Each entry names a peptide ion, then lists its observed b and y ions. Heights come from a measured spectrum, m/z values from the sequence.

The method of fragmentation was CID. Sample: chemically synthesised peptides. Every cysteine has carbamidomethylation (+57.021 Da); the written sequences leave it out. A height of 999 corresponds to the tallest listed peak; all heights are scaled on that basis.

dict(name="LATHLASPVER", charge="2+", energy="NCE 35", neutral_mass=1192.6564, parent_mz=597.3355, data=[(175.119,20,"y1"),(304.162,20,"y2"),(396.224,10,"b8^2"),(403.230,30,"y3"),(423.235,140,"b4"),(445.758,30,"b9^2"),(454.751,539,"y8^2"),(500.283,180,"y4"),(505.275,490,"y9^2"),(510.280,20,"b10^2"),(536.319,460,"b5"),(540.793,160,"y10^2"),(587.315,280,"y5"),(607.356,120,"b6"),(658.352,999,"y6"),(694.388,90,"b7"),(771.436,559,"y7"),(791.441,10,"b8"),(890.509,20,"b9"),(908.495,80,"y8"),(1009.543,30,"y9"),(1019.552,70,"b10")])

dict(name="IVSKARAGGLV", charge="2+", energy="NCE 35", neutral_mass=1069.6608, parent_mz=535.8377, data=[(213.160,90,"b2"),(231.170,20,"y2"),(300.192,40,"b3"),(328.216,10,"b6^2"),(363.735,10,"b7^2"),(386.245,60,"y8^2"),(392.245,20,"b8^2"),(416.250,20,"y5"),(420.756,110,"b9^2"),(428.287,60,"b4"),(429.761,999,"y9^2"),(477.298,390,"b10^2"),(479.296,250,"y10^2"),(499.324,70,"b5"),(572.352,90,"y6"),(643.389,350,"y7"),(655.425,60,"b6"),(726.462,20,"b7"),(771.484,100,"y8"),(783.484,10,"b8"),(840.505,80,"b9"),(858.516,609,"y9"),(953.589,40,"b10")])

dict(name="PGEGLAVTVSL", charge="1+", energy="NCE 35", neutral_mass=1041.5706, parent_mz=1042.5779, data=[(341.146,77,"b4"),(454.230,154,"b5"),(525.267,442,"b6"),(624.335,999,"b7"),(702.440,19,"y7"),(725.383,500,"b8"),(759.461,77,"y8"),(824.451,864,"b9"),(911.483,692,"b10"),(945.525,77,"y10")])

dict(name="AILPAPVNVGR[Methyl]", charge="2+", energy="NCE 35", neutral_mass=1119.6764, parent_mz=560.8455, data=[(185.128,50,"b2"),(189.135,10,"y1"),(246.156,10,"y2"),(298.213,140,"b3"),(328.198,30,"y6^2"),(412.243,999,"y8^2"),(459.267,10,"y4"),(466.302,50,"b5"),(468.785,390,"y9^2"),(525.327,30,"y10^2"),(655.389,100,"y6"),(662.424,20,"b7"),(726.426,20,"y7"),(823.478,490,"y8"),(936.562,10,"y9")])

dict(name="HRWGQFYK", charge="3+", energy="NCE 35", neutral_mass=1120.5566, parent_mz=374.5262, data=[(147.113,190,"y1"),(229.126,20,"y3^2"),(240.627,20,"b3^2"),(269.138,40,"b4^2"),(293.155,20,"y4^2"),(294.167,110,"b2"),(310.176,80,"y2"),(321.666,10,"y5^2"),(333.167,210,"b5^2"),(406.701,999,"b6^2"),(414.706,40,"y6^2"),(457.245,130,"y3"),(480.247,90,"b3"),(488.233,450,"b7^2"),(492.756,200,"y7^2"),(537.268,40,"b4"),(585.303,10,"y4"),(642.325,20,"y5"),(665.327,90,"b5"),(812.395,130,"b6"),(828.404,40,"y6")])

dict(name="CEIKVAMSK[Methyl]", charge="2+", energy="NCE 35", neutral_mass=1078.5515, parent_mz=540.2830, data=[(161.128,10,"y1"),(248.160,40,"y2"),(290.081,190,"b2"),(379.201,30,"y3"),(395.746,60,"y7^2"),(403.165,140,"b3"),(416.706,10,"b7^2"),(450.238,180,"y4"),(460.268,40,"y8^2"),(531.260,999,"b4"),(549.307,200,"y5"),(630.328,50,"b5"),(677.401,220,"y6"),(701.365,20,"b6"),(790.486,290,"y7"),(832.406,20,"b7"),(919.438,20,"b8")])

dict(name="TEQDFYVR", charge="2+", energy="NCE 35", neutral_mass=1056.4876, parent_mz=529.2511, data=[(175.119,50,"y1"),(231.098,360,"b2"),(274.187,110,"y2"),(359.156,60,"b3"),(414.206,210,"y6^2"),(437.251,220,"y3"),(474.183,80,"b4"),(478.727,30,"y7^2"),(584.319,150,"y4"),(621.251,60,"b5"),(699.346,350,"y5"),(784.315,40,"b6"),(827.405,999,"y6"),(883.383,40,"b7")])